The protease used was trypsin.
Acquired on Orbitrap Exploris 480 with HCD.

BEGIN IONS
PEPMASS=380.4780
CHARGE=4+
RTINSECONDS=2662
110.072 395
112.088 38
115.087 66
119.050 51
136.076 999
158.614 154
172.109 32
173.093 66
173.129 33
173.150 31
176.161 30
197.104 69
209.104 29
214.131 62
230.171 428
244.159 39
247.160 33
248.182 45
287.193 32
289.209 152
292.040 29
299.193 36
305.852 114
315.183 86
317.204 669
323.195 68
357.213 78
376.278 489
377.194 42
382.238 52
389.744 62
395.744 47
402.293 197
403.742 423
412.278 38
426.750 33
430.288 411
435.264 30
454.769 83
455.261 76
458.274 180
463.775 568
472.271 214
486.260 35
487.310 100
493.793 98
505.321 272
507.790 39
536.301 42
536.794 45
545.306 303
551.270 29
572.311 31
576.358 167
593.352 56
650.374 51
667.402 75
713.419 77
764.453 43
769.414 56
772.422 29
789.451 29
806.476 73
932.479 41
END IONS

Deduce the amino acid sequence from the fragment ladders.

At charge 4+, a precursor m/z of 380.4780 gives a neutral mass of 1517.883 Da.

Beginning at water plus a proton (19.018), read the y ions from the C-terminus:
y1 376.278: +357.260 = K(+229.16)
y2 505.321: +129.043 = E
y3 576.358: +71.037 = A
y4 713.419: +137.061 = H
Subtracting the last y ion from MH+: 805.47 = unidentified residues

For the b series, read from the N-terminus and start from a proton (1.007):
b1 317.204: +316.197 = S with the terminal +229.16
b2 430.288: +113.084 = L/I
b3 593.352: +163.064 = Y
b4 650.374: +57.022 = G
b5 806.476: +156.102 = R

Calculated mass 1517.872 Da; matched peptide [TMT6plex]-SLYGRHAEK[TMT6plex]. The mass differences alone cannot distinguish L from I.

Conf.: very high
Ions assigned: 110.072 imm H; 112.088 imm R-NH3; 136.076 imm Y; 209.104 internal HA; 214.131 internal GR; 230.171 tag ion; 244.159 y2-H2O++; 289.209 a1; 315.183 b6+++; 317.204 b1; 357.213 y4++; 376.278 y1; 377.194 internal YGR; 402.293 a2; 403.742 b5++; 412.278 b2-H2O; 426.750 y5-NH3++; 430.288 b2; 435.264 y5++; 454.769 y6-H2O++; 455.261 y6-NH3++; 463.775 y6++; 472.271 b6++; 487.310 y2-H2O; 505.321 y2; 507.790 b7++; 536.301 y7-H2O++; 536.794 y7-NH3++; 545.306 y7++; 572.311 b8++; 576.358 y3; 593.352 b3; 650.374 b4; 713.419 y4; 789.451 b5-NH3; 806.476 b5